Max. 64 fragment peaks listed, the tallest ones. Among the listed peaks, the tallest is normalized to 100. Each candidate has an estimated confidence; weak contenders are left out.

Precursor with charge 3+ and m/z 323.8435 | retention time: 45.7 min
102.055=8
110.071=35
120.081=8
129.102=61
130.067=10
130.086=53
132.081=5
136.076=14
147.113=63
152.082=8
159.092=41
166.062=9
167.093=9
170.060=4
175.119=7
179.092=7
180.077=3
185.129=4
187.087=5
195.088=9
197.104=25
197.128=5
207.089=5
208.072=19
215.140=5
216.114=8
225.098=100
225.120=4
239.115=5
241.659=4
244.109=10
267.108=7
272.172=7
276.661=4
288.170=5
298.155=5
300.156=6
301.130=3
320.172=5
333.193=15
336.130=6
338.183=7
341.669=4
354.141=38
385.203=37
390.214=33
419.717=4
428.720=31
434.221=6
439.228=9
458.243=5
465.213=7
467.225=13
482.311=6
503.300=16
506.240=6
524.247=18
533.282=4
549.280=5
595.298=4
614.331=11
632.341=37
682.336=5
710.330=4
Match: LSHEIGWK
ID confidence: 0.99
Mods: none
Calculated mass: 968.5080 Da
Precursor mass error: +0.7 ppm
Explained intensity: 74%
Backbone bonds with an ion: 7 of 7
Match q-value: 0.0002
Neutral mass: 968.509 Da
Order not shown by the fragments: none
Explained peaks: imm(E) 102.055, imm(H) 110.071, y1-18 129.102, y1-17 130.086, y1 147.113, imm(W) 159.092, internal SH-28 197.104, internal SH-18 207.089, internal GW-28 216.114, internal SH 225.098, internal HE-28 239.115, internal GW 244.109, internal HE 267.108, internal EIG 300.156, b3-18 320.172, y2 333.193, internal SHE-18 336.130, b3 338.183, internal SHE 354.141, y6^2 385.203, y3 390.214, y7-18^2 419.717, y7^2 428.720, a4 439.228, b4 467.225, y4 503.300, y5-18 614.331, y5 632.341

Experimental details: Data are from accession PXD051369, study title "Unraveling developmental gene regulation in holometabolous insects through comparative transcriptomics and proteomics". Source species: Bombyx mori. Conditions of this sample: material: whole animal; time: egg, freshly laid (white); stage: egg. Digested with trypsin. Instrument and fragmentation method: Orbitrap Exploris 480, HCD.